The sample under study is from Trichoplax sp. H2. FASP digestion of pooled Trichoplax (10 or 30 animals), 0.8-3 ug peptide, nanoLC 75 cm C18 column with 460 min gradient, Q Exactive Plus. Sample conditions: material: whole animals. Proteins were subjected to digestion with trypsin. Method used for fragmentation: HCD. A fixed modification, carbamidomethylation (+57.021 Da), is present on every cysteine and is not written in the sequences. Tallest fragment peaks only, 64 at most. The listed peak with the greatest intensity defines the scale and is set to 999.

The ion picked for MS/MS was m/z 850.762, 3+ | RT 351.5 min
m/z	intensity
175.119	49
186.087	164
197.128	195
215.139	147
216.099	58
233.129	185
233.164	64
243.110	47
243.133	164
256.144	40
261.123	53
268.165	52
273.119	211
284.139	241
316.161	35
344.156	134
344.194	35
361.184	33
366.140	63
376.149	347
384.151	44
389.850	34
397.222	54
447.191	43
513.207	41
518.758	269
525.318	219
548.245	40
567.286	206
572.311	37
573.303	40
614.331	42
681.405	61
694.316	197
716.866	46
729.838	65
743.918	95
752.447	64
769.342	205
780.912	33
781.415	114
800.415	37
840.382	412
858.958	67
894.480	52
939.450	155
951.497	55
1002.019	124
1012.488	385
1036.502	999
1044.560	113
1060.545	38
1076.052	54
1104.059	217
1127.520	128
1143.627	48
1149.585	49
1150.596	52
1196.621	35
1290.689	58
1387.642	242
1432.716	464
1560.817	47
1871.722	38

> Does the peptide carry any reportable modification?
No modifications to list.

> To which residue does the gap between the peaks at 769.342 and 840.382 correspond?
The peaks are 71.040 apart, matching alanine (A) with residue mass 71.037.

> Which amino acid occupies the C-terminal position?
Arginine, i.e. R.

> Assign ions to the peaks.
mz,ion
1036.502,y9
1432.716,y12
840.382,y7
518.758,y9²⁺
284.139,internal PW
525.318,internal KPWL
1104.059,y20²⁺
273.119,b3
567.286,y4
769.342,y6
197.128,internal PV
186.087,internal AN
939.450,y8
344.156,b4
1002.019,y18²⁺
858.958,y15²⁺
216.099,internal TN
951.497,y17²⁺
397.222,internal PWL
268.165,internal PVA
894.480,y16²⁺
1150.596,y10 isotope
1149.585,y10
175.119,y1
243.110,internal NAG
1560.817,y13
716.866,y12²⁺
384.151,b5-NH3
548.245,b6
256.144,internal PW-CO
316.161,a4
780.912,y13²⁺

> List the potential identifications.
SANAGFTNAGVKPWLPVASDYQTR
How sure: 0.99